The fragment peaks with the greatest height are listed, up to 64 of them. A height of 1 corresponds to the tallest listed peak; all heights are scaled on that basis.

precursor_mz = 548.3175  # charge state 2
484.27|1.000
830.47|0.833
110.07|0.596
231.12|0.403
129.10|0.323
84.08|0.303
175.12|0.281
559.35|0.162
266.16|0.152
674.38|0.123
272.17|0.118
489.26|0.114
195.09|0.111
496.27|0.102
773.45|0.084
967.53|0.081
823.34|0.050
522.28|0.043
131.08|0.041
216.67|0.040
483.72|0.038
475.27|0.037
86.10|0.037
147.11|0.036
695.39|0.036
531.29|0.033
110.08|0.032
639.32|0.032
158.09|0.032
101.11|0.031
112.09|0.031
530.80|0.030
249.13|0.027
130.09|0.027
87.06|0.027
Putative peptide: KHGVDTAIVR
Estimated confidence: secure
Other possibilities: none close
Mods: none
Molecular formula: C47H82N16O14
Theoretical neutral mass: 1094.6196 Da
Backbone bonds with an ion: 6 of 9
Observed mass: 1094.620 Da
Stretches of unproven order: T6-V9
Assigned peaks: 84.08 = imm(K-17), 86.10 = imm(L/I), 101.11 = a1, 110.07 = imm(H), 112.09 = imm(R-17), 158.09 = y1-17, 175.12 = y1, 195.09 = internal HG, 249.13 = b2-17, 266.16 = b2, 475.27 = y9-18^2+, 484.27 = y9^2+, 559.35 = y5, 674.38 = y6, 773.45 = y7, 830.47 = y8, 967.53 = y9

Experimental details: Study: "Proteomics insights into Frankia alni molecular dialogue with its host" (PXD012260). Organism(s): Frankia alni ACN14a. Recorded for this sample: strain: ACN14a. Enzyme used for proteolysis: trypsin. Acquisition was done on Q Exactive.